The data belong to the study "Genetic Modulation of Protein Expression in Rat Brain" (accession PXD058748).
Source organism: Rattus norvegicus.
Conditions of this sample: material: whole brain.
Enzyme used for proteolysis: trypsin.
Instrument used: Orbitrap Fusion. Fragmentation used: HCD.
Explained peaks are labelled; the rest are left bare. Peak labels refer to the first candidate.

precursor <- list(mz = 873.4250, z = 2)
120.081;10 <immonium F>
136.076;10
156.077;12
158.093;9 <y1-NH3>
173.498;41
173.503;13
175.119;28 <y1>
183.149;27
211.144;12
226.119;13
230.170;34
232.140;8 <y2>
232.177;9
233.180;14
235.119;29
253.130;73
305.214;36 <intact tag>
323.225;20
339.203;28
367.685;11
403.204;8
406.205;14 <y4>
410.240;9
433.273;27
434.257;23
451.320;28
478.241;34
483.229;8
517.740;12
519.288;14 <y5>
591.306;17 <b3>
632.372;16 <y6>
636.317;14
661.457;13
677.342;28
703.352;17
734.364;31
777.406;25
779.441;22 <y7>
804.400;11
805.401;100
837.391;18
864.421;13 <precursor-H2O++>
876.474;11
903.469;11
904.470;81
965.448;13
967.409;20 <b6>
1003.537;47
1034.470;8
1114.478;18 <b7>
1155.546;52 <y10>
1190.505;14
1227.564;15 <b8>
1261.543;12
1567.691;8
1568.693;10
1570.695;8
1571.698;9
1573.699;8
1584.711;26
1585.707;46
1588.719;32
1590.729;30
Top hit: [TMTpro]-GNDSC[Carbamidomethyl]EFLLSSGR
Confidence in the match: very strong, 99%
Modifications: a TMTpro tag on the N-terminus and carbamidomethylation on C5
Molecular formula: C66[13C]7H117N19[15N]2O26S
Calculated monoisotopic mass: 1744.8375 Da
Matched intensity: 20%
Bonds covered: 7 of 12
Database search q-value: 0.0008
Protein: N-acetylneuraminate (7)9-O-acetyltransferase (Casd1, M0R6Q0)
Location: 183-195
Organism: Rattus norvegicus
Order not shown by the fragments: G1-D3, S4-E6